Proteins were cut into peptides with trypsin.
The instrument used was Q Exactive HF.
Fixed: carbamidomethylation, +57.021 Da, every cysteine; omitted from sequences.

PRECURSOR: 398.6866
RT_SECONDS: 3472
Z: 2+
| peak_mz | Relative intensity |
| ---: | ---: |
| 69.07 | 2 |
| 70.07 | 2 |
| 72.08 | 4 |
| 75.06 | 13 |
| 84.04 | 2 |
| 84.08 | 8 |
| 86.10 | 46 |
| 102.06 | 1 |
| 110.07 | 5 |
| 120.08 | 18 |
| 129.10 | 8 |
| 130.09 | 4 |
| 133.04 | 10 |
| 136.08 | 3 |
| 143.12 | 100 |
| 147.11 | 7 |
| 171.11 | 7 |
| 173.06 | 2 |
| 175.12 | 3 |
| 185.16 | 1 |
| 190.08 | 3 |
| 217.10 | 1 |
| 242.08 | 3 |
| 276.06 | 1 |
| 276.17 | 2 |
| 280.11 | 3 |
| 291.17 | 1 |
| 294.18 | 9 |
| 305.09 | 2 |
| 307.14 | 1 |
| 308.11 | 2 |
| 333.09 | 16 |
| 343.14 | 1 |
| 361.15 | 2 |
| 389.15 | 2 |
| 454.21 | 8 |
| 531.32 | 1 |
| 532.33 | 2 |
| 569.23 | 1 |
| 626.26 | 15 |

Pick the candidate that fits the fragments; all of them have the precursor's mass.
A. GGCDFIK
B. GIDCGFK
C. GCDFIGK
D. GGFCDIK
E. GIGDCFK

E, sequence GIGDCFK.

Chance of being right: 99%
Identified fragments: 84.08 K-NH3 immonium; 86.10 L/I immonium; 120.08 F immonium; 129.10 y1-H2O; 130.09 y1-NH3; 133.04 C(cam) immonium; 143.12 a2; 147.11 y1; 171.11 b2; 173.06 GD internal; 276.06 DC internal; 276.17 y2-H2O; 280.11 CF-CO internal; 294.18 y2; 308.11 CF internal; 333.09 GDC internal; 454.21 y3; 569.23 y4; 626.26 y5